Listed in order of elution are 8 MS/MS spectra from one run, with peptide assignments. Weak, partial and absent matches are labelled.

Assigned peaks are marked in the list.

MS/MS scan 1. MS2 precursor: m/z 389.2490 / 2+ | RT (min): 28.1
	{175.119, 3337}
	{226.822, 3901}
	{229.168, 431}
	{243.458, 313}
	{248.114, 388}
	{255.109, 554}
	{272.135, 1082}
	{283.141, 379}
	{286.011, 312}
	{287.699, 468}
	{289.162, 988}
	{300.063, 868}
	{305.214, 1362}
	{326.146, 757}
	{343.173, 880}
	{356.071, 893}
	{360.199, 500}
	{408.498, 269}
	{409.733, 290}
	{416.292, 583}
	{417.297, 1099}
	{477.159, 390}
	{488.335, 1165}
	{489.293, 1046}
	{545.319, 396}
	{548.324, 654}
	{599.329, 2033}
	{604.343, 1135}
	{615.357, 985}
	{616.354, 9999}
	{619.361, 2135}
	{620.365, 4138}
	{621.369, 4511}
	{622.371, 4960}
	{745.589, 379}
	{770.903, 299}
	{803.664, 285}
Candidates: none found

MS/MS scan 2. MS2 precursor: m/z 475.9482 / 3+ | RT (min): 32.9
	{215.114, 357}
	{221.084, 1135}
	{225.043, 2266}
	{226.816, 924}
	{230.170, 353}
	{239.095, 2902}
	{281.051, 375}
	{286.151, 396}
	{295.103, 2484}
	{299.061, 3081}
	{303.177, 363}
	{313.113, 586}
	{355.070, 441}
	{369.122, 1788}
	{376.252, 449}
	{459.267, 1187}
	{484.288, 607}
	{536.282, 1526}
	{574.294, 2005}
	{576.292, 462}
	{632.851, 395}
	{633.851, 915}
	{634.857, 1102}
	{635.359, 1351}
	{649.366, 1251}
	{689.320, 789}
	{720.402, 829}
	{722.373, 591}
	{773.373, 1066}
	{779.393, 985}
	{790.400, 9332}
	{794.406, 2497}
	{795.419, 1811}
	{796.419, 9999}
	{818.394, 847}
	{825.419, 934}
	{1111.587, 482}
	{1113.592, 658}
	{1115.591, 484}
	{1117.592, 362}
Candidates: unknown

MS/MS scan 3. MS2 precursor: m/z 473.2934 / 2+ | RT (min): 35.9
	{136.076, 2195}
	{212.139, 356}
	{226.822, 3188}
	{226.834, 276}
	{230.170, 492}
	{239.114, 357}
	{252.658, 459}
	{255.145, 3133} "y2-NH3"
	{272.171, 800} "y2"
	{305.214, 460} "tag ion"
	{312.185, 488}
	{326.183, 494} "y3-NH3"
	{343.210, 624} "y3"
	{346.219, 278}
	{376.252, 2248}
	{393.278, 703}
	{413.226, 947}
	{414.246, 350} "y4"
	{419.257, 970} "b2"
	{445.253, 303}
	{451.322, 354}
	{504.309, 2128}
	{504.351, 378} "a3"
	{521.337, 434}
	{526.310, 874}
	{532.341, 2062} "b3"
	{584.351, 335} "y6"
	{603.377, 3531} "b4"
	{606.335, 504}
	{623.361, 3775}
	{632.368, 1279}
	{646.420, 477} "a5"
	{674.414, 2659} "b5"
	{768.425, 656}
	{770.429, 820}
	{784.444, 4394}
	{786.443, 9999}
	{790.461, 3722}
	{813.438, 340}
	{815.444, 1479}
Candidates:
#1 [+304.2071]-GGIAAPR, probability 0.75
Probable second peptide in the scan: [+304.2071]-AQQYPLHTR (3+), giving 413.226 (y3); 504.309 (b2); 526.310 (y4); 623.361 (y5); 632.368 (b3)

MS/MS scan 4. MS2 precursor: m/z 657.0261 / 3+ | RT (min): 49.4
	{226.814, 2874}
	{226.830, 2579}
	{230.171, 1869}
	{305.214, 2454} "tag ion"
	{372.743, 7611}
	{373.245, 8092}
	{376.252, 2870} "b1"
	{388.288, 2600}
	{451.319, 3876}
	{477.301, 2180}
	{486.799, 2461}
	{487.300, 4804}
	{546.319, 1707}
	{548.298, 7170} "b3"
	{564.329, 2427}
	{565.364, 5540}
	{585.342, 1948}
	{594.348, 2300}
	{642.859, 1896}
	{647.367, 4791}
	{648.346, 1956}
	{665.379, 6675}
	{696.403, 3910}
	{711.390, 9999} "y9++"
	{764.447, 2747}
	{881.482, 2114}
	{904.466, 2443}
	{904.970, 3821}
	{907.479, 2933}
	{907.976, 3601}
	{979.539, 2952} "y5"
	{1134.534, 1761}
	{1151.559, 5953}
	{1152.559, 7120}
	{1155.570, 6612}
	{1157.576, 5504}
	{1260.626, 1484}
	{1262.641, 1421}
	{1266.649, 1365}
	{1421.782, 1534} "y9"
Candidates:
#1 [+304.2071]-AGDPMTLQEK[+304.2071]DR, probability 0.35

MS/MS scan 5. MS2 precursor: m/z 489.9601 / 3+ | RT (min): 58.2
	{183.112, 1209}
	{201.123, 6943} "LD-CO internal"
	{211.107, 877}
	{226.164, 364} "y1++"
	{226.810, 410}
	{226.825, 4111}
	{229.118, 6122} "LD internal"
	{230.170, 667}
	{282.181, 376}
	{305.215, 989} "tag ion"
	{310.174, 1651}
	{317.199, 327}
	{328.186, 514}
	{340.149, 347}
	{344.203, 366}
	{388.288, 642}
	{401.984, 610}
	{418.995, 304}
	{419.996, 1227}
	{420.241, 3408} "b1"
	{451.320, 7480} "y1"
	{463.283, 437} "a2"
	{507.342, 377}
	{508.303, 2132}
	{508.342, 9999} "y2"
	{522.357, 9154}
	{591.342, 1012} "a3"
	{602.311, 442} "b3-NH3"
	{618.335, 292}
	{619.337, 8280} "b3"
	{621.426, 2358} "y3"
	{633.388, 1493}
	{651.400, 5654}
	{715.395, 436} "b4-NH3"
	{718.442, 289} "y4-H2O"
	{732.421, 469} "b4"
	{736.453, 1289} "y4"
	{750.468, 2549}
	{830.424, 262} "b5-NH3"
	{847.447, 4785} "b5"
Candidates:
#1 [+304.2071]-DAQLDLGK[+304.2071], probability 0.95
PTMs: a TMTpro tag on the N-terminus and a TMTpro tag on K8
Precursor mass error: -0.4 ppm
Residues the ladder does not order: A2-Q3

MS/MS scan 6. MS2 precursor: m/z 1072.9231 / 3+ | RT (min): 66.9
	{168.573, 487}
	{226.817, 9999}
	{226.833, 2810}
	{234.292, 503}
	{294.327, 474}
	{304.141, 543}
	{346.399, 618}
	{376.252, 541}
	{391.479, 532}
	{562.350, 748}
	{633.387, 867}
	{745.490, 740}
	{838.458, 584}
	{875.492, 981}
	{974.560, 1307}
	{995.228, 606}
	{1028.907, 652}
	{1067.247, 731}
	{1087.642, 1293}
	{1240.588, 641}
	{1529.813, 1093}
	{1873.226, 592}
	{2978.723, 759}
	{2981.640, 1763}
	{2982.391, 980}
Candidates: unidentified

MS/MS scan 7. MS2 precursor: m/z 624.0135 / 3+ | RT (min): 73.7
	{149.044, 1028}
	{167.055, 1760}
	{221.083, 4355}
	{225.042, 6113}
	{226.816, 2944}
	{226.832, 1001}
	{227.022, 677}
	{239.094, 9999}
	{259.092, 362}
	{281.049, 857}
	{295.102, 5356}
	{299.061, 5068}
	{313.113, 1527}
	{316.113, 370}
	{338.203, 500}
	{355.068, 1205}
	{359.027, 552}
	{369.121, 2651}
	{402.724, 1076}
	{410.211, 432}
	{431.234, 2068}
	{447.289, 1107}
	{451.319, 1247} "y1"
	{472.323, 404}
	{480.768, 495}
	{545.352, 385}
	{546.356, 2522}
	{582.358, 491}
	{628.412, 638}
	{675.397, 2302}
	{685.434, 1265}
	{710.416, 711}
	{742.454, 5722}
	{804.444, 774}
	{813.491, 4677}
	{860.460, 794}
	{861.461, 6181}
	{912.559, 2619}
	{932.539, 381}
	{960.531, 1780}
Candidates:
#1 [+304.2071]-EGAQEALAMVDK[+304.2071], probability 0.40
#2 [+304.2071]-AGLGGEGNGRGMGK[+304.2071] isolated at M+1, probability 0.10
The evidence is split between these peptides.

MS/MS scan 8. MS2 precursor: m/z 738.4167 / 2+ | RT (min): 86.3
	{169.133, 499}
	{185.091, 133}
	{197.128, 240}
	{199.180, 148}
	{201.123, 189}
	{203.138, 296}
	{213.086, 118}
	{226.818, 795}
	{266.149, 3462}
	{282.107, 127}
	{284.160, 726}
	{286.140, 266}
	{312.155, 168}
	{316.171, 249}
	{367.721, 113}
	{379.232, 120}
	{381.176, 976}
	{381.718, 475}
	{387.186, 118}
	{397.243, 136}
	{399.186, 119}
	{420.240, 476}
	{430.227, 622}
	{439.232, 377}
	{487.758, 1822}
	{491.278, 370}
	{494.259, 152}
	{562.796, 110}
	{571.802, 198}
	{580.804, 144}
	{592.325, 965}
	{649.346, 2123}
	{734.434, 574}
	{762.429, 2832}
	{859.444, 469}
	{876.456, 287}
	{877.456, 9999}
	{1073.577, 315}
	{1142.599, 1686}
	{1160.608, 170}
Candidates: none found

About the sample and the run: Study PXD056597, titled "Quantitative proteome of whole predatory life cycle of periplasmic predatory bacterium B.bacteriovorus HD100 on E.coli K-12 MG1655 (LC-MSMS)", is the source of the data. Sample source (organism): Bdellovibrio bacteriovorus HD100. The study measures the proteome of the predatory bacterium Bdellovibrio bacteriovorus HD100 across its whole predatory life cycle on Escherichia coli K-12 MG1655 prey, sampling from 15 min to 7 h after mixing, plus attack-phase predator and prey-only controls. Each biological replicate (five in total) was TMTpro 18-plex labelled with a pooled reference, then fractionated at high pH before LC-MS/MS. Conditions of this sample: strain: HD100 and K-12 MG1655; material: cell pellet; genotype: wild type; medium: Ca/HEPES buffer. Protease for the digest: trypsin. Data were collected on Orbitrap Fusion Lumos.